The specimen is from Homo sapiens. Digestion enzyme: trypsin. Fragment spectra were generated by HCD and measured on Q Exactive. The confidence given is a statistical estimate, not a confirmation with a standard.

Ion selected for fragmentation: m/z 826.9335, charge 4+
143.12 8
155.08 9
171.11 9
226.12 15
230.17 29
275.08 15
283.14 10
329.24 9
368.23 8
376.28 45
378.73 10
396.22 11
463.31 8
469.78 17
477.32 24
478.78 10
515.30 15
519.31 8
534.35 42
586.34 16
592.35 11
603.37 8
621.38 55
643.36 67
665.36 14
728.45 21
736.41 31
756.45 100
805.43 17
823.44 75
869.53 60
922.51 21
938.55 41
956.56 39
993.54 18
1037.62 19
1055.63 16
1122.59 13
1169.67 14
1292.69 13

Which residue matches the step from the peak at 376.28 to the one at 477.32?
The difference is 101.04, which corresponds to threonine (T), residue mass 101.05.

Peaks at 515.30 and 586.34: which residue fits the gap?
The peaks are 71.04 apart, matching alanine (A) with residue mass 71.04.

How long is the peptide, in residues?
It contains 30 residues.

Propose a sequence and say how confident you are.
  [TMT6plex]-VGEAGLLSVDC[Carbamidomethyl]SEAGPGALGLEAVSDSGTK[TMT6plex] (high, 99%)

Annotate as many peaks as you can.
{"376.28": "y1", "477.32": "y2", "534.35": "y3", "621.38": "y4", "736.41": "y5", "823.44": "y6", "922.51": "y7", "993.54": "y8", "1122.59": "y9", "1292.69": "y11", "329.24": "b1", "515.30": "b3", "586.34": "b4", "643.36": "b5", "756.45": "b6", "869.53": "b7", "956.56": "b8", "1055.63": "b9", "603.37": "y4-H2O", "805.43": "y6-H2O", "938.55": "b8-H2O", "1037.62": "b9-H2O", "728.45": "a6", "143.12": "internal-GL-CO", "155.08": "internal-GP", "171.11": "internal-GL", "226.12": "internal-AGP", "283.14": "internal-AGPG", "396.22": "internal-PGALG", "230.17": "whole tag"}

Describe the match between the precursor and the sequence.
Error +4.2 ppm vs. calculated m/z 826.9300.